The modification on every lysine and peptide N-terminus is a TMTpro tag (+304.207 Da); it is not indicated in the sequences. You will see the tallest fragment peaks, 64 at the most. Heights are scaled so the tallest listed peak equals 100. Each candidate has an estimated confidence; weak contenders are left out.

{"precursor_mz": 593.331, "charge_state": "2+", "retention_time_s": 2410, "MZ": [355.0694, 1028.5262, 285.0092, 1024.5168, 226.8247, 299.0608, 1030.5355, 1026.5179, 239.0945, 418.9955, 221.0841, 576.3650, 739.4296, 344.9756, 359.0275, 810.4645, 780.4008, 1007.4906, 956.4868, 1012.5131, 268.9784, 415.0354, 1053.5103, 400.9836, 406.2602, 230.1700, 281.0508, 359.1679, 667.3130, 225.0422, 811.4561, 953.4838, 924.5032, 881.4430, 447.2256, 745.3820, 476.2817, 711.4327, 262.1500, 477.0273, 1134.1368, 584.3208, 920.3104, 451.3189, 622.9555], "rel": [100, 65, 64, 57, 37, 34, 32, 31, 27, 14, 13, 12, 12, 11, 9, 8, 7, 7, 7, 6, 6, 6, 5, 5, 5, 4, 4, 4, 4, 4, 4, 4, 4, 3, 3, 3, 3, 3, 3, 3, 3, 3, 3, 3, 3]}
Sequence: TLGYANSR
Certainty: 0.85
Other contenders: none of these 0.15
Mods: only the fixed ones
Molecular formula: C45[13C]7H85N13[15N]2O16
Calculated mass: 1184.6474 Da
Share of listed intensity explained: 11%
Cleavages seen: 6 of 7
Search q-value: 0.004
Cleavage: one end was not made by the enzyme
Assigned peaks: 262.1500 y2 | 359.1679 y3-NH3 | 406.2602 b1 | 447.2256 y4 | 576.3650 b3 | 584.3208 prec-H2O^2 | 667.3130 y6 | 711.4327 a4 | 739.4296 b4 | 780.4008 y7 | 810.4645 b5 | 924.5032 b6

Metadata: Enzyme: trypsin. Spectrometer: Orbitrap Fusion Lumos.